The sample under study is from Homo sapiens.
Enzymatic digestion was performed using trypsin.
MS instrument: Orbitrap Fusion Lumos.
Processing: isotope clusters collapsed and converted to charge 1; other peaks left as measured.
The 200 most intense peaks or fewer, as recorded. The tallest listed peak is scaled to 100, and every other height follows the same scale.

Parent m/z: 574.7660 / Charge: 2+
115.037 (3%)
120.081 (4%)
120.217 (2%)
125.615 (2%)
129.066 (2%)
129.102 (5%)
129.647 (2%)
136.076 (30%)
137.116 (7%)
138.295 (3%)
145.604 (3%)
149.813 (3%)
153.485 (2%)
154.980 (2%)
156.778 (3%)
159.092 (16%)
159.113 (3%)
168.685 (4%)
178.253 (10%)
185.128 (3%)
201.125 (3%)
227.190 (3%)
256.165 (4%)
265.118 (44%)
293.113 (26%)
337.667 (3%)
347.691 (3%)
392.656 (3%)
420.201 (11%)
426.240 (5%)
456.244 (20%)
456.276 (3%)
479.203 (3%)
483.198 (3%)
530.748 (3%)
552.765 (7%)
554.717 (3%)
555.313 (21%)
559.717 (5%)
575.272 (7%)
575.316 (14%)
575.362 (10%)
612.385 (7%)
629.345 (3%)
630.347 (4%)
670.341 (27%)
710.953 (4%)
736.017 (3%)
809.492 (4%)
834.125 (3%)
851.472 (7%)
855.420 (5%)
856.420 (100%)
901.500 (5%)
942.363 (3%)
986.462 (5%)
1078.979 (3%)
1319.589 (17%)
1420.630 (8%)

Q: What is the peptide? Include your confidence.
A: YEWDVAEAR[Label:13C(6)15N(4)] - high, 99%

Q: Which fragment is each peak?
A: 136.08 (imm(Y)), 159.09 (imm(W)), 185.13 (y1), 256.17 (y2), 265.12 (a2), 293.11 (b2), 420.20 (y7-NH3²⁺), 456.24 (y4), 555.31 (y5), 670.34 (y6), 856.42 (y7)